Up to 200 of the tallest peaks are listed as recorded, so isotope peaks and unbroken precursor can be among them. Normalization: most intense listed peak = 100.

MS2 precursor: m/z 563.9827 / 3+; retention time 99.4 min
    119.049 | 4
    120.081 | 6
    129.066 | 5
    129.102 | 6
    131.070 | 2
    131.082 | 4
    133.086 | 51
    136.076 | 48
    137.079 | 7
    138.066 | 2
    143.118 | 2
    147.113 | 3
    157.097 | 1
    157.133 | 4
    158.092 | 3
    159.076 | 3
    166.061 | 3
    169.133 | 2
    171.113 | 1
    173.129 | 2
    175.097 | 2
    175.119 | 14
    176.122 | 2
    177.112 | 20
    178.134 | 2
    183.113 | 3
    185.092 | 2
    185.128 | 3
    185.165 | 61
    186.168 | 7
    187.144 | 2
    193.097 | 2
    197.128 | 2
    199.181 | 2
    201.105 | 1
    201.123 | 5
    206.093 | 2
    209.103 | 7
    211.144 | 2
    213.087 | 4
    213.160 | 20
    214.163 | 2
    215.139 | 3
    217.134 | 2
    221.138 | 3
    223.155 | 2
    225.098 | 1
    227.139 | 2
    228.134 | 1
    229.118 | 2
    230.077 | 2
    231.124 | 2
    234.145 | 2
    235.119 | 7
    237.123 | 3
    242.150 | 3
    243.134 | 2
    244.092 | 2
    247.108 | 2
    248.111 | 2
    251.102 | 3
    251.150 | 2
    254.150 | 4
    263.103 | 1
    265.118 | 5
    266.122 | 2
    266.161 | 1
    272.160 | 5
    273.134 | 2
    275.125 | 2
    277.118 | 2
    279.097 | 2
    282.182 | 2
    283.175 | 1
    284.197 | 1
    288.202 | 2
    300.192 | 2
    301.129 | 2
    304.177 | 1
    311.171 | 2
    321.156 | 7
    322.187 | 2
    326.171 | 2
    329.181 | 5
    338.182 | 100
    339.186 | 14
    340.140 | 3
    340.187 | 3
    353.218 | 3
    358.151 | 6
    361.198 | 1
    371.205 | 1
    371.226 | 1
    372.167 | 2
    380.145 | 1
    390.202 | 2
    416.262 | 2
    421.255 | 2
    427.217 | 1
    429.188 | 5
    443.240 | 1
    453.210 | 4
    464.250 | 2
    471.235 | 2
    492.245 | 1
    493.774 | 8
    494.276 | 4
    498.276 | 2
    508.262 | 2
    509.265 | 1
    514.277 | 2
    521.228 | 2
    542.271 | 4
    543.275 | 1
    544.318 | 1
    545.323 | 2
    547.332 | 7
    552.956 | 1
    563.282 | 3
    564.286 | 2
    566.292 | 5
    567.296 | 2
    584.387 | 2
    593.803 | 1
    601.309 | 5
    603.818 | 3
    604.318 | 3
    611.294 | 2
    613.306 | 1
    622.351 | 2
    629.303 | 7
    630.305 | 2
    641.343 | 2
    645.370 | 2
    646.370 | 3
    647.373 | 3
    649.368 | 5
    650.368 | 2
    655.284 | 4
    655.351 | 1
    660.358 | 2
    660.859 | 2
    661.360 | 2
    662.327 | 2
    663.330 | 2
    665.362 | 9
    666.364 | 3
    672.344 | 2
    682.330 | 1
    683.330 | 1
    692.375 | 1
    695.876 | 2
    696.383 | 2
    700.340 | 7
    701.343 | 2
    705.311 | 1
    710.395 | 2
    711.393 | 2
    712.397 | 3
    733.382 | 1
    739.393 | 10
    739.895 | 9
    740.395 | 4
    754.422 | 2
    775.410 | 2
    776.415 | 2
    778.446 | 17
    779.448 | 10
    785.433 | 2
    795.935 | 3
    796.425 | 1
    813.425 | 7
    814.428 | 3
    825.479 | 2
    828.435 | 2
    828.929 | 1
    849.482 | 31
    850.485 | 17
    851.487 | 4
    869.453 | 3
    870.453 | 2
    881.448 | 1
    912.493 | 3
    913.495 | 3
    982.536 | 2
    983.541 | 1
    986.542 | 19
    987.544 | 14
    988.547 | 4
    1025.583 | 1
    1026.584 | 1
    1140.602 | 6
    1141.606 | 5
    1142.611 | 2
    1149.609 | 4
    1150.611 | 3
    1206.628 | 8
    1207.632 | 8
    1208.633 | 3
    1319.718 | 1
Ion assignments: y1 (175.119), y2 (338.182), y3 (453.210), y4 (566.292), y5 (665.362), y6 (778.446), y7 (849.482), y8 (986.542), y8++ (493.774), y9 (1149.609), y10 (1206.628), y10++ (603.818), y11 (1319.718), y11++ (660.358), y12++ (695.876), y13++ (739.393), y14++ (795.935), b2 (213.160), b3 (300.192), b4 (371.226), b9 (912.493), b10 (1025.583), y1-NH3 (158.092), y2-NH3 (321.156), b3-H2O (282.182), b4-H2O (353.218), a2 (185.165), SA-CO internal (131.082), LG-CO internal (143.118), AL-CO internal (157.133), SA internal (159.076), LG internal (171.113), LS-CO internal (173.129), LS-H2O internal (183.113), AL internal (185.128), LS internal (201.123), HA internal (209.103), LD internal (229.118), ALG internal (242.150), DY-CO internal (251.102), LSA-H2O internal (254.150), LSA internal (272.160), YH-CO internal (273.134), DY internal (279.097), ALV internal (284.197), YH internal (301.129), HAL internal (322.187), SALG internal (329.181), GYH internal (358.151), YHA internal (372.167), HALV internal (421.255), GYHA internal (429.188), LGYH internal (471.235), immonium Y (136.076), immonium Y iso1 (137.079), y1 iso1 (176.122), a2 iso1 (186.168), b2 iso1 (214.163), y2 iso1 (339.186), y2 iso2 (340.187), y8++ iso1 (494.276), y4 iso1 (567.296), y10++ iso1 (604.318), y11++ iso1 (660.859), y11++ iso2 (661.360), y5 iso1 (666.364), y12++ iso1 (696.383), y13++ iso1 (739.895), y13++ iso2 (740.395), y6 iso1 (779.448), y7 iso1 (850.485), y7 iso2 (851.487), b9 iso1 (913.495), y8 iso1 (987.544), y8 iso2 (988.547), b10 iso1 (1026.584), y9 iso1 (1150.611), y10 iso1 (1207.632), y10 iso2 (1208.633)
ID: VLSALGYHALVLDYR, probability 0.99
Modifications: none
Chemical formula: C79H124N20O21
Calculated monoisotopic mass: 1688.9250 Da
Error: +0.8 ppm
Matched intensity: 63%
Organism: Dicentrarchus labrax
Observed mass: 1688.926 Da
Residues the ladder does not order: none

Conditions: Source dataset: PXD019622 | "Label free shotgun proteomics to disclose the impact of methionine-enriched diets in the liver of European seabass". Taxon: Dicentrarchus labrax. The sample: material: liver; time: 85 days of feeding. The digesting enzyme was trypsin. Acquisition was done on Q Exactive.